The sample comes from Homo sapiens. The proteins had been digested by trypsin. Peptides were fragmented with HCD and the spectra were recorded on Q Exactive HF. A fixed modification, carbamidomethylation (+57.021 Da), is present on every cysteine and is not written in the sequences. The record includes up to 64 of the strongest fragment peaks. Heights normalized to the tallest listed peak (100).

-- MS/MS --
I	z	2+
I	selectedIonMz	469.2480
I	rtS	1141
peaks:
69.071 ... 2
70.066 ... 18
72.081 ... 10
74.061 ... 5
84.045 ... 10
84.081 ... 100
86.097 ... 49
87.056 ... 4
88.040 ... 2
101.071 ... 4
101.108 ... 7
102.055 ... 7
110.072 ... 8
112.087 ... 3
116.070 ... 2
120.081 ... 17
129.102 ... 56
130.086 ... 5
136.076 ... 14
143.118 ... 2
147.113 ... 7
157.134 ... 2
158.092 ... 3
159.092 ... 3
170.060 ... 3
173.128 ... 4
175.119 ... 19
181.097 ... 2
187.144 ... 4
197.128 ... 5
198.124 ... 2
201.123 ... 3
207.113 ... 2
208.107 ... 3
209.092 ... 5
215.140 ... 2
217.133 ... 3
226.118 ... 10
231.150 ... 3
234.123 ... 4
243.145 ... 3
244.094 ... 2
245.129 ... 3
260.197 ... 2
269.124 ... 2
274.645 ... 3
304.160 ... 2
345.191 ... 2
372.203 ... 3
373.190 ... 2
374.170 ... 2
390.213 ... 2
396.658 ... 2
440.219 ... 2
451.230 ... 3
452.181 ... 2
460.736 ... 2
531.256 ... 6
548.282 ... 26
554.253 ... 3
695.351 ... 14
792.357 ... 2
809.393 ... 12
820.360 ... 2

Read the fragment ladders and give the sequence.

Precursor at m/z 469.2480 and 2+, hence neutral mass 936.481 Da.

From a start of water plus a proton (19.018), the y ions read from the C-terminal end:
y1 175.119: +156.101 = R
y2 304.160: +129.041 = E
y3 451.230: +147.070 = F
y4 548.282: +97.052 = P
y5 695.351: +147.069 = F
y6 809.393: +114.042 = N
End of the y ladder to MH+: 128.10 = K

Reading the b ions from the N-terminus, with a proton (1.007) as the start:
b2 243.145: +242.138 = a gap that fits E + L/I, or K + N (order open)
b3 390.213: +147.068 = F

The matched peptide is KNFPFER, calculated mass 936.482 Da.

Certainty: very high
Marked peaks: 84.081 (Imm-K-NH3); 548.282 (y4); 175.119 (y1); 70.066 (Imm-P); 120.081 (Imm-F); 695.351 (y5); 809.393 (y6); 226.118 (b2-NH3); 84.045 (Imm-E-H2O); 101.108 (a1); 102.055 (Imm-E); 531.256 (y4-NH3); 87.056 (Imm-N); 158.092 (y1-NH3); 451.230 (y3); 372.203 (b3-H2O); 112.087 (Imm-R-NH3); 243.145 (b2); 274.645 (y4²⁺); 374.170 (int(PFE)); 304.160 (y2); 460.736 (p-NH3²⁺); 373.190 (b3-NH3); 390.213 (b3)